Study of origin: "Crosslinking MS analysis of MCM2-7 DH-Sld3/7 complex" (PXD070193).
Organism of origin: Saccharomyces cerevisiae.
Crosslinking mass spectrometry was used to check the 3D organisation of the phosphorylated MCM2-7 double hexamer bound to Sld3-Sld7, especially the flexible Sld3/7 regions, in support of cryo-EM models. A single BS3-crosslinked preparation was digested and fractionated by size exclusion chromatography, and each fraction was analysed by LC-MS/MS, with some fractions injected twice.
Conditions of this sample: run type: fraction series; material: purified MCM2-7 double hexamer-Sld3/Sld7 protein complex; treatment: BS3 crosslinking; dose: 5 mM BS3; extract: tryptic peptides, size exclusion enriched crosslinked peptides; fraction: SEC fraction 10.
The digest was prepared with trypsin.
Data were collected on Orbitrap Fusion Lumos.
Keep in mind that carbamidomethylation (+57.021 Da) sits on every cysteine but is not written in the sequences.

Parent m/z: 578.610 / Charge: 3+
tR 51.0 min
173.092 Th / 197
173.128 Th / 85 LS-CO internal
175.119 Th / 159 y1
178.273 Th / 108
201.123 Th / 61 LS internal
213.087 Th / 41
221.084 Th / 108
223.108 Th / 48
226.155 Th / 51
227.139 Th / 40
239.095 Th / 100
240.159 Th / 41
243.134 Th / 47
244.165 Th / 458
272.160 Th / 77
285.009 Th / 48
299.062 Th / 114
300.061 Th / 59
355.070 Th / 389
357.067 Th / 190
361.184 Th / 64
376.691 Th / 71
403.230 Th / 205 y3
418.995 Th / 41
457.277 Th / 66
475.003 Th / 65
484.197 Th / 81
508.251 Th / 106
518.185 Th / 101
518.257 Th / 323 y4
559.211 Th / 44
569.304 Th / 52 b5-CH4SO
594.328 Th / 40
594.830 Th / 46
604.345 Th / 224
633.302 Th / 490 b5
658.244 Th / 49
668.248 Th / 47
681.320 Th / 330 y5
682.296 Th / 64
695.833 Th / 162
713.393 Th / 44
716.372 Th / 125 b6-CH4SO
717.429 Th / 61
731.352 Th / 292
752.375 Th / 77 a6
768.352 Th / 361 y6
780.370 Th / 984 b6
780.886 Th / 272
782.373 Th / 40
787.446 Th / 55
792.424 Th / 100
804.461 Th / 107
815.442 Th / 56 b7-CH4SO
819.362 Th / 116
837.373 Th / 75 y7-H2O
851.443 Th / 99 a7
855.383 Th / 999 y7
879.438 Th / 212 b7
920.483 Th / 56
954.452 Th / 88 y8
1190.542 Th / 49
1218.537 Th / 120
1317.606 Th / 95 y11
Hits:
- M[Oxidation]RLSEFVSSYDLDR - almost certain, 99%
Molecular formula: C74H116N20O26S | Theoretical neutral mass: 1732.8090 Da | Matched intensity: 51% | Cleavages seen: 9 of 13 | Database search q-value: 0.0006 | Order not fixed by the main ion series: M1-L3, S4-E5, L12-D13